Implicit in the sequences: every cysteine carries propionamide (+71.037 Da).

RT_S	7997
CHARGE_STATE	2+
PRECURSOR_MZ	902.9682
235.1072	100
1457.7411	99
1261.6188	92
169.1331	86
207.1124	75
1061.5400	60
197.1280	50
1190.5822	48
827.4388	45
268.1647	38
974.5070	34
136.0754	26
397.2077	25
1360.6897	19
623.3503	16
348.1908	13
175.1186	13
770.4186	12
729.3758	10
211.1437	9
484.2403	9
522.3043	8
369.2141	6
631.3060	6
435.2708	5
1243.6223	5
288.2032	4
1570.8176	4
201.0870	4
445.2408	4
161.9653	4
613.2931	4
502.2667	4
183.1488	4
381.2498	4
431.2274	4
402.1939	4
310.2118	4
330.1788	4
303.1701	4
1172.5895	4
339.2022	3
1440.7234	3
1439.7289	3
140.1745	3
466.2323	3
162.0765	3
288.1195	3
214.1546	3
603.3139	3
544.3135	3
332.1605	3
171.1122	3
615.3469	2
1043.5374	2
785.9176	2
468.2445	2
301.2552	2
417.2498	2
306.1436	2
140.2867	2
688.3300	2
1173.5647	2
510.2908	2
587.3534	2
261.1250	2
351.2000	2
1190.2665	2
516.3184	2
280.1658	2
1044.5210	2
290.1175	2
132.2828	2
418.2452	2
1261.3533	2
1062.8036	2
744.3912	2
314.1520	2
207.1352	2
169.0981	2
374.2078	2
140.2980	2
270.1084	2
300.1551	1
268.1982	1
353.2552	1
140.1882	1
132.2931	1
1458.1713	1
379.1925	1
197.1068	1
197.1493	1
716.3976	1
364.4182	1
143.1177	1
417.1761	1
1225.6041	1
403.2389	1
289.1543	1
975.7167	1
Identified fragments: 175.1186 y1 +R, 288.2032 y2 +L, 435.2708 y3 +F, 522.3043 y4 +S, 623.3503 y5 +T, 770.4186 y6 +F, 827.4388 y7 +G, 974.5070 y8 +F, 1061.5400 y9 +S, 1190.5822 y10 +E, 1261.6188 y11 +A, 1360.6897 y12 +V, 1457.7411 y13 +P, 729.3758 y13^2, 1570.8176 y14 +L, 785.9176 y14^2, 235.1072 b2 +AY, 348.1908 b3 +L, 445.2408 b4 +P, 544.3135 b5 +V, 615.3469 b6 +A, 744.3912 b7 +E, 418.2452 y3-17, 1043.5374 y9-18, 1044.5210 y9-17, 1173.5647 y10-17, 1439.7289 y13-18, 1440.7234 y13-17, 330.1788 b3-18, 207.1124 a2, 417.2498 a4, 516.3184 a5, 587.3534 a6, 716.3976 a7, 143.1177 internal VA-28, 169.1331 internal PV-28, 171.1122 internal VA, 183.1488 internal LP-28, 197.1280 internal PV, 201.0870 internal AE, 211.1437 internal LP, 268.1647 internal PVA, 270.1084 internal AES-18, 288.1195 internal AES, 300.1551 internal VAE, 306.1436 internal GFT, 310.2118 internal LPV, 374.2078 internal YLP, 381.2498 internal LPVA, 397.2077 internal PVAE, 484.2403 internal PVAES, 631.3060 internal PVAESF, 136.0754 imm(Y)
Call: AYLPVAESFGFTSFLR - 0.99
PTMs: none
Chemical formula: C87H125N19O23
Error: +1.3 ppm
Matched intensity: 90%
Backbone bonds with an ion: 14 of 15
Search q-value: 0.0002
Order not fixed by the main ion series: A1-Y2

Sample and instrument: Experimental condition: method: Q Exactive HF. Proteins were cut into peptides with trypsin. MS/MS fragmentation: HCD.